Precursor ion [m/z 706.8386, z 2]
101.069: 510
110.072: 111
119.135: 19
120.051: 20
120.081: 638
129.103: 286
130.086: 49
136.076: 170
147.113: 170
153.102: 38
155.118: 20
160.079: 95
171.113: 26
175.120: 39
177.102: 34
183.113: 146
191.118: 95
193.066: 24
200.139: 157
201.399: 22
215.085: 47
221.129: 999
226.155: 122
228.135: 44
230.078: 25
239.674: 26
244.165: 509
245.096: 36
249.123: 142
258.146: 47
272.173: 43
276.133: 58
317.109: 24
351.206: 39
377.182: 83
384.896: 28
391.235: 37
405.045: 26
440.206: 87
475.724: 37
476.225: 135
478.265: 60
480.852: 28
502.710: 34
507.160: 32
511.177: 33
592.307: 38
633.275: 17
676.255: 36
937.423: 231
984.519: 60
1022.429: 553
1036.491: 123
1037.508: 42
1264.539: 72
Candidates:
  TFQVTEDNSFPK (confidence 99%)
Molecular formula: C63H93N15O22 | Calculated mass: 1411.6620 Da | Matched intensity: 57% | Bonds covered: 8 of 11 | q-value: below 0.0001 | Protein: Leucine--tRNA ligase (leuS, A0AAE6M7K1) | Observed mass: 1411.663 Da | Order taken from the database: T1-F2, T5-D7
Annotation: y1 = 147.113, y2 = 244.165, y3 = 391.235, y4 = 478.265, y5 = 592.307, y8 = 937.423, y9 = 1036.491, b2 = 249.123, b3 = 377.182, y1-H2O = 129.103, y1-NH3 = 130.086, y2-H2O = 226.155, a2 = 221.129, QV-CO internal = 200.139, QV internal = 228.135, DN internal = 230.078, FQ internal = 276.133, DNS internal = 317.109, imm F = 120.081

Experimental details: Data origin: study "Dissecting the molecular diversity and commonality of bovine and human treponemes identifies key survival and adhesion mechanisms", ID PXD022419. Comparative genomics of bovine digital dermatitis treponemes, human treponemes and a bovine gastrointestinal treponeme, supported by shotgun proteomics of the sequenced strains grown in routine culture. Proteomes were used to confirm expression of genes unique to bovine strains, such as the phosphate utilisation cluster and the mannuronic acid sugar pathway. The sample: material: cell pellet. Protein cleavage by trypsin. Instrument of acquisition: Q Exactive.